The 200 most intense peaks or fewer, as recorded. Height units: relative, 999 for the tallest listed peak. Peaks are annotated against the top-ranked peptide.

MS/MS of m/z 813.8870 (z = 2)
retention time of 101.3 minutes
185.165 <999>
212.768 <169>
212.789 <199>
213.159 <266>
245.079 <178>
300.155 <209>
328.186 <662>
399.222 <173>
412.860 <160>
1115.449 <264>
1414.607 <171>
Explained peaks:
| m/z | ion |
|---|---|
| 185.165 | a2 |
| 328.186 | b3 |
| 213.159 | b2 |
| 300.155 | LDA internal |
| 399.222 | b4 |
| 1414.607 | y12 |
Top hit: VLDAIDTLHWEDEA
Estimated confidence: 0.90
Chemical formula: C72H107N17O26; Error: +1.3 ppm; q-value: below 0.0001; Neutral mass: 1625.759 Da

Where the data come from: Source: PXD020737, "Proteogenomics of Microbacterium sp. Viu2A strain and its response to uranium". organism=Microbacterium sp. Recorded for this sample: strain: Viu2A. Protease for the digest: trypsin. Tandem mass spectra were obtained on Q Exactive HF.